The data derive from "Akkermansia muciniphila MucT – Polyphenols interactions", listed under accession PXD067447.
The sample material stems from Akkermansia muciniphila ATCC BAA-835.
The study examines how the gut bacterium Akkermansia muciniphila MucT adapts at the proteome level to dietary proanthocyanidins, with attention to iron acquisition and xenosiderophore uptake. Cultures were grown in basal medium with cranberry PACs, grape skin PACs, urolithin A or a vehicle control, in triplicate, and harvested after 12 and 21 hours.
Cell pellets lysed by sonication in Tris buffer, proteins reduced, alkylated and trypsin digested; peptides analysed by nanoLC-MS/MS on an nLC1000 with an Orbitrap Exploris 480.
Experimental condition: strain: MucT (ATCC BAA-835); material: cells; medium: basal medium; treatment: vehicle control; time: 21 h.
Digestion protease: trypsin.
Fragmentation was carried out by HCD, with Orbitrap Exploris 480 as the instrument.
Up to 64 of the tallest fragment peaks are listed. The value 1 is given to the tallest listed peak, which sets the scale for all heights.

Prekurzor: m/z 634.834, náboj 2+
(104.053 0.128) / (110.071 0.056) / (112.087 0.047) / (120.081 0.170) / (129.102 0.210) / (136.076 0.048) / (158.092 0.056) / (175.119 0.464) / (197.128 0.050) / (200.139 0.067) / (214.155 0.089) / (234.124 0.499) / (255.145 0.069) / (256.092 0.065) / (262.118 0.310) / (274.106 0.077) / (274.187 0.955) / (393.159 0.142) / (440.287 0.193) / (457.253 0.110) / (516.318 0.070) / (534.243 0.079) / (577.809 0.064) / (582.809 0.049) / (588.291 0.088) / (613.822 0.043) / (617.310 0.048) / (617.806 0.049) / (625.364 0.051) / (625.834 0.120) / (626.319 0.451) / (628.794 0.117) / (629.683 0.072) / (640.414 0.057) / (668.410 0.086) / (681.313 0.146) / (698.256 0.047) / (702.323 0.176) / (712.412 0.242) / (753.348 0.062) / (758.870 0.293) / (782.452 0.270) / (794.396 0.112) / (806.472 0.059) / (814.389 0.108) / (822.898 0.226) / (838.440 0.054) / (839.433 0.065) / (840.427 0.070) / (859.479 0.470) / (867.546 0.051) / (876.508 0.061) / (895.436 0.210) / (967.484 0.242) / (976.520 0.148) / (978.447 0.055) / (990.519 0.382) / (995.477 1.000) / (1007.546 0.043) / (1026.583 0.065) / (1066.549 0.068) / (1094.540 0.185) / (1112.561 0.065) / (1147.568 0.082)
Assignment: NFMFGRLEVR - very strong, 99%
Theoretical neutral mass: 1267.6496 Da
Source protein: Glucan endo-1,3-beta-D-glucosidase (Amuc_0724, B2UQ26)
Organism: Akkermansia muciniphila
Observed mass: 1267.653 Da
Order taken from the database: F4-R6, L7-E8
Marked peaks:
104.05  imm(M)
112.09  imm(R-NH3)
120.08  imm(F)
158.09  y(1)-NH3+
175.12  y(1)+
234.12  a(2)+
262.12  b(2)+
274.19  y(2)+
393.16  b(3)+
516.32  y(4)+
577.81  y(9)++
626.32  precursor-NH3++
712.41  y(6)-NH3+
753.35  b(6)+
859.48  y(7)-NH3+
876.51  y(7)+
967.48  a(8)+
978.45  b(8)-NH3+
990.52  y(8)-NH3+
995.48  b(8)+
1007.55  y(8)+
1066.55  a(9)+
1094.54  b(9)+
Further peaks fit a co-eluting peptide: LRVIGENIQLFPRGGEGDMGGAPR, 4+, precursor 635.59. Ions: y(5)+ 457.25, y(6)+ 588.29, b(6)+ 668.41, b(7)+ 782.45